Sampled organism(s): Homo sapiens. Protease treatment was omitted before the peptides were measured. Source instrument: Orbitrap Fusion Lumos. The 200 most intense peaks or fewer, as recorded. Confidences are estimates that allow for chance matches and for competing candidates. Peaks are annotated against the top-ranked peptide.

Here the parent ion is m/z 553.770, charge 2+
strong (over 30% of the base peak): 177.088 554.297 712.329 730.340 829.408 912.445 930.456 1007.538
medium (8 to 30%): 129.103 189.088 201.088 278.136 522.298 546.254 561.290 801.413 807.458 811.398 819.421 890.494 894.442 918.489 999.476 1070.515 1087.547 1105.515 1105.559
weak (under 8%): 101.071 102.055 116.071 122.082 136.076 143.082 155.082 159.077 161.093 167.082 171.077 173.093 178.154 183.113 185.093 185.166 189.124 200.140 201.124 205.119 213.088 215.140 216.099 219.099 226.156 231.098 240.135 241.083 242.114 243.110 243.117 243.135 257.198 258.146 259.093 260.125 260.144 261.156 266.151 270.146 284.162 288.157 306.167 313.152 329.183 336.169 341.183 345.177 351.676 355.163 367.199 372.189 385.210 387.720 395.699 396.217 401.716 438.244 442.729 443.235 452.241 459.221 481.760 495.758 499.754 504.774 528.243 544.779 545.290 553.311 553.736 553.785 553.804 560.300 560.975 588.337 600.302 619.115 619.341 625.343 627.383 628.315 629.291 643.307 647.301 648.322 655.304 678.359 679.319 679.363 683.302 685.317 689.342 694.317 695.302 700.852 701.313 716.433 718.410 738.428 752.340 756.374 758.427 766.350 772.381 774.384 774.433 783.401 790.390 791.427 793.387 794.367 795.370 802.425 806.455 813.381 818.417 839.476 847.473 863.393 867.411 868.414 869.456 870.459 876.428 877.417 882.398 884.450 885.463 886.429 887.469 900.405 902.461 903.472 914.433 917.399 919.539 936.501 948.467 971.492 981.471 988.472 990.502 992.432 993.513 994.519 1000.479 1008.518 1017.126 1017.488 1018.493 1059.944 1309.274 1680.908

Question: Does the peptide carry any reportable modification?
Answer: No, there is none to report.

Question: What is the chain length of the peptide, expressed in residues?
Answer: Number of residues: 11.

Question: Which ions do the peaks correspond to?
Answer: imm. E = 102.055 | y2-H2O = 159.077 | int(TS-CO) = 161.093 | int(SP-H2O) = 167.082 | int(TS-H2O) = 171.077 | y2 = 177.088 | int(VT-H2O) = 183.113 | int(SP) = 185.093 | int(TS) = 189.088 | int(VT) = 201.124 | b2-H2O = 240.135 | b2 = 258.146 | y3-H2O = 260.125 | int(PSV-H2O) = 266.151 | int(SVT-H2O) = 270.146 | y3 = 278.136 | int(PSV) = 284.162 | int(SVT) = 288.157 | b6-H2O++ = 313.152 | b3-NH3 = 355.163 | b3 = 372.189 | int(PSVT) = 385.210 | b4 = 459.221 | b5-H2O = 528.243 | b5 = 546.254 | y6 = 561.290 | b6 = 643.307 | y7 = 648.322 | b7-H2O = 712.329 | b7 = 730.340 | a8 = 801.413 | b8-H2O = 811.398 | b8 = 829.408 | a9 = 902.461 | a9 isotope = 903.472 | b9-H2O = 912.445 | b9 = 930.456 | b10-H2O = 999.476 | b10-H2O isotope = 1000.479 | b10 = 1017.488 | b10 isotope = 1018.493

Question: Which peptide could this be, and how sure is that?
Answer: KENSSPSVTSA (confidence 0.99)

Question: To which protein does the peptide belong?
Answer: Cyclin-K (CCNK, O75909), residues 5 to 15.